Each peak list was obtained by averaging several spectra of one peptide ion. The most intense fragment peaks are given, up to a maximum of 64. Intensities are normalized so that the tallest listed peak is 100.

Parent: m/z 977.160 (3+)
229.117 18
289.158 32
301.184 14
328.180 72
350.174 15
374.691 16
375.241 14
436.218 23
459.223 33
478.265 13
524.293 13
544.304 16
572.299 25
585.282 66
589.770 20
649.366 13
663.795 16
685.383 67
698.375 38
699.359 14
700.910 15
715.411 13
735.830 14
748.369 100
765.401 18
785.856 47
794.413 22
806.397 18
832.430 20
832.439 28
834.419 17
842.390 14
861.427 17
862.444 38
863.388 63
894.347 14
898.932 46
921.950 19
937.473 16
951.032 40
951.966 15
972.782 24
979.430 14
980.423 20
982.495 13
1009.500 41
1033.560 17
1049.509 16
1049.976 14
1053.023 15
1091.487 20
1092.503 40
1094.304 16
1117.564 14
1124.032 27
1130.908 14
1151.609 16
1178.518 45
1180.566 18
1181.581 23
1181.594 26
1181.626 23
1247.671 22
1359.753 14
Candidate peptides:
* DLVMLLFETALLTSGFSLDDPNTFGGR (confidence 0.99)
Molecular formula: C132H205N31O42S
Calculated monoisotopic mass: 2928.4579 Da
Share of listed intensity explained: 44%
Matched peaks: 229.117 is b2+; 289.158 is y3+; 328.180 is b3+; 374.691 is y7++; 436.218 is y4+; 459.223 is b4+; 544.304 is a5+; 572.299 is b5+; 589.770 is y11++; 685.383 is b6+; 748.369 is y7+; 785.856 is y15++; 832.439 is b7+; 842.390 is y16++; 863.388 is y8+; 898.932 is y17++; 1049.509 is y20++; 1091.487 is y10+; 1178.518 is y11+; 1359.753 is b12+

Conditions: The sample under study is from Zea mays. Precursors were fragmented using CID.